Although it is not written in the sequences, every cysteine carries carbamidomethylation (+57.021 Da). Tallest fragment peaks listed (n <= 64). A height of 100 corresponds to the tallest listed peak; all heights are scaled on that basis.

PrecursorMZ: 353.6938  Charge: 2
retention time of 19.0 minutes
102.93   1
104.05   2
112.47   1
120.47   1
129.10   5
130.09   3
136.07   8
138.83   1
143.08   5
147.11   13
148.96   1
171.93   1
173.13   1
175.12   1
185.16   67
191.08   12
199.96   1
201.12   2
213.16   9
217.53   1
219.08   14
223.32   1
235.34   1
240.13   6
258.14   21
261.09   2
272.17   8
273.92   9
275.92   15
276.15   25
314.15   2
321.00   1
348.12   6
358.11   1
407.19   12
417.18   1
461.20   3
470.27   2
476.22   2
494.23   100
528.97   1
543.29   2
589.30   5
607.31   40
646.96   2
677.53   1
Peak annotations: imm M 104.05, internal LS-CO 173.13, a2 185.16, internal SM-CO 191.08, internal LS 201.12, b2 213.16, internal SM 219.08, y3-H2O 258.14, y3 276.15, y4 407.19, y5-H2O 476.22, y5 494.23, b6 589.30, y6 607.31
Call: VLSMTGV, 98%
Mods: none; Formula: C30H55N7O10S; Theoretical neutral mass: 705.3731 Da; Explained intensity: 74%; Bond coverage: 5 of 6; Termini: one end was not made by the enzyme

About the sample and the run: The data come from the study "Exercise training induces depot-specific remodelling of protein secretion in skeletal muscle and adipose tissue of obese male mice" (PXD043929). The biological material was derived from Mus musculus. Whole EDL and soleus muscles or 20-30 mg adipose explants incubated 4 h in carbogenated serum-free EX-CELL 325 PF CHO medium; medium centrifuged 300 x g and supernatant analysed by LC-MS/MS on LTQ Orbitrap Elite or Q Exactive HF. Digest: trypsin.